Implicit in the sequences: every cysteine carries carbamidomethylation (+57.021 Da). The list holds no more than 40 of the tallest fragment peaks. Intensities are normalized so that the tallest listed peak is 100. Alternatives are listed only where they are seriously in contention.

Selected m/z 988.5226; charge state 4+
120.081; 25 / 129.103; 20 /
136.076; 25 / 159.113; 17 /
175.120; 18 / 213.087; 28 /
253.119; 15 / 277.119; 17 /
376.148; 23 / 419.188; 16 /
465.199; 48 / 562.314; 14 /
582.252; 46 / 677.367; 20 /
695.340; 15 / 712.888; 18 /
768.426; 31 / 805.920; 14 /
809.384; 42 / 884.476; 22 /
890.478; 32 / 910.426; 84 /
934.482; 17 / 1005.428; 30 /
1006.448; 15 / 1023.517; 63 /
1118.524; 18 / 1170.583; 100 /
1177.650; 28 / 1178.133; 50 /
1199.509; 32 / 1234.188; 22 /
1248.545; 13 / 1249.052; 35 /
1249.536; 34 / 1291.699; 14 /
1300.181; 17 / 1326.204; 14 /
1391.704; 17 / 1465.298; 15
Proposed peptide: SVKKGFDFTLMVAGESGLGKSTLINSLFLTNLYEDR
Probability: 0.90
Chemical formula: C178H284N44O55S; Cleavages seen: 13 of 35; Protein's organism: Homo sapiens; Precursor neutral mass: 3950.061 Da
Marked peaks:
120.081; 25 "imm(F)" / 129.103; 20 "?" /
136.076; 25 "imm(Y)" / 159.113; 17 "a2" /
175.120; 18 "y1" / 213.087; 28 "?" /
253.119; 15 "?" / 277.119; 17 "?" /
376.148; 23 "?" / 419.188; 16 "y3" /
465.199; 48 "?" / 562.314; 14 "b10++" /
582.252; 46 "y4" / 677.367; 20 "b12++" /
695.340; 15 "y5" / 712.888; 18 "b13++" /
768.426; 31 "?" / 805.920; 14 "b15++" /
809.384; 42 "y6" / 884.476; 22 "?" /
890.478; 32 "?" / 910.426; 84 "y7" /
934.482; 17 "b18++" / 1005.428; 30 "?" /
1006.448; 15 "?" / 1023.517; 63 "y8" /
1118.524; 18 "?" / 1170.583; 100 "y9" /
1177.650; 28 "?" / 1178.133; 50 "?" /
1199.509; 32 "?" / 1234.188; 22 "?" /
1248.545; 13 "?" / 1249.052; 35 "?" /
1249.536; 34 "?" / 1291.699; 14 "?" /
1300.181; 17 "?" / 1326.204; 14 "b26-NH3++" /
1391.704; 17 "?" / 1465.298; 15 "?"

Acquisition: Taxonomy: Homo sapiens. Protease for the digest: trypsin. The fragmentation method was HCD.